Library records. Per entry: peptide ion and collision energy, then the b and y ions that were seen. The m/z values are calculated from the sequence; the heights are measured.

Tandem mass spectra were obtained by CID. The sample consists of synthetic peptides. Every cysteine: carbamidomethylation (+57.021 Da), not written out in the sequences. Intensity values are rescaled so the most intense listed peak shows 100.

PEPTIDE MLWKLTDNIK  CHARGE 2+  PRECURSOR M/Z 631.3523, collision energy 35
| 245.1318 | 9 | [b2]
| 260.1969 | 2 | [y2]
| 374.2398 | 61 | [y3]
| 387.2226 | 1 | [b6²⁺]
| 416.2504 | 5 | [y7²⁺]
| 431.2112 | 22 | [b3]
| 444.7360 | 1 | [b7²⁺]
| 489.2667 | 12 | [y4]
| 501.7575 | 3 | [b8²⁺]
| 509.2900 | 83 | [y8²⁺]
| 559.3061 | 11 | [b4]
| 565.8320 | 11 | [y9²⁺]
| 590.3144 | 49 | [y5]
| 672.3901 | 15 | [b5]
| 703.3985 | 100 | [y6]
| 773.4379 | 10 | [b6]
| 831.4935 | 52 | [y7]
| 888.4648 | 72 | [b7]
| 1002.5077 | 10 | [b8]
| 1017.5728 | 39 | [y8]
| 1115.5918 | 18 | [b9]
| 1130.6569 | 4 | [y9]

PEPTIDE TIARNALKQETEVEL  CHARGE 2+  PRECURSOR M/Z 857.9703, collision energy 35
| 261.1445 | 1 | [y2]
| 286.1761 | 1 | [b3]
| 360.2129 | 4 | [y3]
| 434.7718 | 1 | [b8²⁺]
| 442.2773 | 7 | [b4]
| 488.2533 | 3 | [y8²⁺]
| 489.2555 | 3 | [y4]
| 498.8011 | 3 | [b9²⁺]
| 556.3202 | 7 | [b5]
| 563.3224 | 5 | [b10²⁺]
| 580.3139 | 2 | [y10²⁺]
| 590.3032 | 4 | [y5]
| 613.8462 | 4 | [b11²⁺]
| 627.3573 | 20 | [b6]
| 637.3353 | 2 | [y11²⁺]
| 678.3675 | 16 | [b12²⁺]
| 715.3859 | 19 | [y12²⁺]
| 719.3458 | 26 | [y6]
| 727.9017 | 37 | [b13²⁺]
| 740.4413 | 100 | [b7]
| 750.9045 | 8 | [y13²⁺]
| 792.4230 | 30 | [b14²⁺]
| 807.4465 | 1 | [y14²⁺]
| 847.4044 | 4 | [y7]
| 868.5363 | 52 | [b8]
| 975.4993 | 17 | [y8]
| 996.5949 | 25 | [b9]
| 1088.5834 | 4 | [y9]
| 1125.6375 | 27 | [b10]
| 1159.6205 | 2 | [y10]
| 1226.6852 | 5 | [b11]
| 1273.6635 | 1 | [y11]
| 1355.7278 | 5 | [b12]
| 1429.7645 | 1 | [y12]
| 1454.7961 | 2 | [b13]
| 1500.8016 | 1 | [y13]
| 1583.8387 | 1 | [b14]

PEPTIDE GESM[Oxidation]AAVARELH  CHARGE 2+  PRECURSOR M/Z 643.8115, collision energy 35
| 187.0713 | 1 | [b2]
| 269.1608 | 13 | [y2]
| 274.1034 | 2 | [b3]
| 362.7086 | 1 | [y6²⁺]
| 398.2034 | 4 | [y3]
| 398.2272 | 4 | [y7²⁺]
| 421.1388 | 1 | [b4]
| 433.7458 | 2 | [y8²⁺]
| 492.1759 | 5 | [b5]
| 509.7347 | 4 | [b10²⁺]
| 554.3045 | 23 | [y4]
| 563.2130 | 7 | [b6]
| 566.2768 | 3 | [b11²⁺]
| 615.3008 | 3 | [y11²⁺]
| 625.3416 | 60 | [y5]
| 662.2814 | 8 | [b7]
| 724.4100 | 44 | [y6]
| 733.3185 | 3 | [b8]
| 795.4471 | 40 | [y7]
| 866.4843 | 26 | [y8]
| 889.4196 | 8 | [b9]
| 1013.5197 | 2 | [y9]
| 1018.4622 | 32 | [b10]
| 1100.5518 | 2 | [y10]
| 1131.5463 | 100 | [b11]
| 1229.5942 | 1 | [y11]